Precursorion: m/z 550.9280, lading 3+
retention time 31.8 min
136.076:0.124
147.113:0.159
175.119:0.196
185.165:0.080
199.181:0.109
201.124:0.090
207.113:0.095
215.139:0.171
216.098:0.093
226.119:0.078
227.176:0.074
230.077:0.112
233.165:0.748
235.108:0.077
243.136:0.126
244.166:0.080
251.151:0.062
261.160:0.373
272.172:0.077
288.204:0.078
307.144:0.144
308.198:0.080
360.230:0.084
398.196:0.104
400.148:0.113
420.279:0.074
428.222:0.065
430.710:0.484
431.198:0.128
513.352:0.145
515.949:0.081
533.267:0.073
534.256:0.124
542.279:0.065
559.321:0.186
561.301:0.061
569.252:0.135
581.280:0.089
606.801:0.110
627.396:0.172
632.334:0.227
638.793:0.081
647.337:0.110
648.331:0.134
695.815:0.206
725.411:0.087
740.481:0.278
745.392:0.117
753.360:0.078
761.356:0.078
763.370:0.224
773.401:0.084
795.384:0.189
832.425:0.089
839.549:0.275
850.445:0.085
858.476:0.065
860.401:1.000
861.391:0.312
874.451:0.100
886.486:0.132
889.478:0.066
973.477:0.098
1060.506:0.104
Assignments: 175.12 -> y1, 569.25 -> y4, 973.48 -> y7, 1060.51 -> y8, 581.28 -> y9++, 638.79 -> y10++, 695.82 -> y11++, 261.16 -> b2, 233.17 -> a2
First choice: FLNDTSLPH(+57.02)SC(+57.02)FR (75%); or anything else (25%)

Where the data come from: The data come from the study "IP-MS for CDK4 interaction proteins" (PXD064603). Species: Homo sapiens. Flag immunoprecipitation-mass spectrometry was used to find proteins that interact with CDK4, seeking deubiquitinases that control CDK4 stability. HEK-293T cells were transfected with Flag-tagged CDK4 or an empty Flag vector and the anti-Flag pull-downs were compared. Recorded for this sample: strain: HEK-293T; material: cells; genotype: Flag empty vector; treatment: anti-Flag immunoprecipitation; time: 48 h after transfection; extract: Flag M2-agarose pull-down, SDS-PAGE. enzyme=trypsin. MS2 spectra: HCD, acquired on Orbitrap Fusion Lumos.